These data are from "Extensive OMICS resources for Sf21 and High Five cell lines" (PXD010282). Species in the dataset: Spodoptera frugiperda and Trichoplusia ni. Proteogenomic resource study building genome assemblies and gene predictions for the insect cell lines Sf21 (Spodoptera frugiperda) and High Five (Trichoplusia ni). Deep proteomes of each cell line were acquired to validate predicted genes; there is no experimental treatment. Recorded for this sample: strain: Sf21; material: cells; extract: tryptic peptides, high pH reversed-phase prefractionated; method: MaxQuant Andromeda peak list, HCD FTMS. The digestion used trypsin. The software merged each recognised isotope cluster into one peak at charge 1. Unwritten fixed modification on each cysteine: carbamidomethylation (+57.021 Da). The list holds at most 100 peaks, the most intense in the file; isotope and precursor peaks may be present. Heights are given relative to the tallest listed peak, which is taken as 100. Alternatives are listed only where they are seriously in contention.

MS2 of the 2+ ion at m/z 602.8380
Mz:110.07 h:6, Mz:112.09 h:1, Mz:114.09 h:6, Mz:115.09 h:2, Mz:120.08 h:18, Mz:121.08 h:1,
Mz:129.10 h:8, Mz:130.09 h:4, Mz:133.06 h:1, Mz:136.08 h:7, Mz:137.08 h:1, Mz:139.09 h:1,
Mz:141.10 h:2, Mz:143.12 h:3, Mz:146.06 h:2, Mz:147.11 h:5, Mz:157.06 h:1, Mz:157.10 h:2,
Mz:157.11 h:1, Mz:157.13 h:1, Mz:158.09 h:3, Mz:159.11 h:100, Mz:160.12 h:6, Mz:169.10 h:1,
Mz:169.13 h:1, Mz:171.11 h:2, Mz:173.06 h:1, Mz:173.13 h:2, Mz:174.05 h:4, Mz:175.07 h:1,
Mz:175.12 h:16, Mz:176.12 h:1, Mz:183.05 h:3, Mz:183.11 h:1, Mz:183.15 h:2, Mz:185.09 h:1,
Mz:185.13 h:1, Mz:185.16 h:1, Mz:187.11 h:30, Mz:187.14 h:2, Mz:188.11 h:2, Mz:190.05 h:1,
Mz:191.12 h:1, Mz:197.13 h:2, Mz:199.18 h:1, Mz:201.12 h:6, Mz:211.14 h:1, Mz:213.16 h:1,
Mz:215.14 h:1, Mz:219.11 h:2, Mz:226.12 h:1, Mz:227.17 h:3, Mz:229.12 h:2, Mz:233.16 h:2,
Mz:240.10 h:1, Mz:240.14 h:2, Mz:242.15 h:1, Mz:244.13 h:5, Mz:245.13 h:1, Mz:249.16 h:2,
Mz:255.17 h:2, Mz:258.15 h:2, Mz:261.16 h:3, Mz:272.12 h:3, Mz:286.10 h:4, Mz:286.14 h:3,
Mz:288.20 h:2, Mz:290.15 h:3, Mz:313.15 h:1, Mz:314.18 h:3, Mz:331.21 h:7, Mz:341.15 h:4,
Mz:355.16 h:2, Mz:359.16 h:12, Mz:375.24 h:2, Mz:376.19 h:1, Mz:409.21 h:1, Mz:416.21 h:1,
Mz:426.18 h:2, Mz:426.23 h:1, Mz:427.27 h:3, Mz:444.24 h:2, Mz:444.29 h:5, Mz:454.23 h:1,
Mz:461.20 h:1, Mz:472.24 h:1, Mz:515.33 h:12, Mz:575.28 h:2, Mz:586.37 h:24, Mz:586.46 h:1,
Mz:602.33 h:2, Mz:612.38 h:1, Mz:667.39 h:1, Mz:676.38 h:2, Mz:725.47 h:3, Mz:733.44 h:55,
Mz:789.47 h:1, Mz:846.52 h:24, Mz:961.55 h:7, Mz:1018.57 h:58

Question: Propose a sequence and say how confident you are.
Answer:
1. SVGDIFAAIGVR (0.99)

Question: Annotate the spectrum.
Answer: [(112.09, "imm. R-NH3"), (120.08, "imm. F"), (121.08, "imm. F iso1"), (129.10, "internal VG-CO"), (143.12, "internal IG-CO"), (157.10, "internal VG"), (157.11, "y1-H2O"), (157.13, "internal AI-CO"), (158.09, "y1-NH3"), (159.11, "a2"), (160.12, "a2 iso1"), (169.10, "b2-H2O"), (171.11, "internal IG"), (173.06, "internal GD"), (175.12, "y1"), (176.12, "y1 iso1"), (185.13, "internal AI"), (187.11, "b2"), (188.11, "b2 iso1"), (191.12, "internal FA-CO"), (201.12, "internal DI-CO"), (219.11, "internal FA"), (226.12, "b3-H2O"), (229.12, "internal DI"), (233.16, "internal IF-CO"), (242.15, "internal AIG"), (244.13, "b3"), (245.13, "b3 iso1"), (261.16, "internal IF"), (272.12, "internal VGD"), (286.14, "internal GDI"), (290.15, "internal FAA"), (314.18, "y3-NH3"), (331.21, "y3"), (341.15, "b4-H2O"), (359.16, "b4"), (376.19, "internal DIF"), (427.27, "y4-NH3"), (444.24, "a5"), (444.29, "y4"), (454.23, "b5-H2O"), (472.24, "b5"), (515.33, "y5"), (586.37, "y6"), (733.44, "y7"), (846.52, "y8"), (961.55, "y9"), (1018.57, "y10")]

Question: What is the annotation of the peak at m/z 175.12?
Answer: At m/z 175.12 the ion is y1, which denotes the last residue (R), charge 1+.

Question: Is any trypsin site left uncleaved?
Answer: No missed cleavages.

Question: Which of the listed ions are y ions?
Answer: y1, y3, y4, y5, y6, y7, y8, y9 and y10.

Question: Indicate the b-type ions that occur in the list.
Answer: b2, b3, b4 and b5.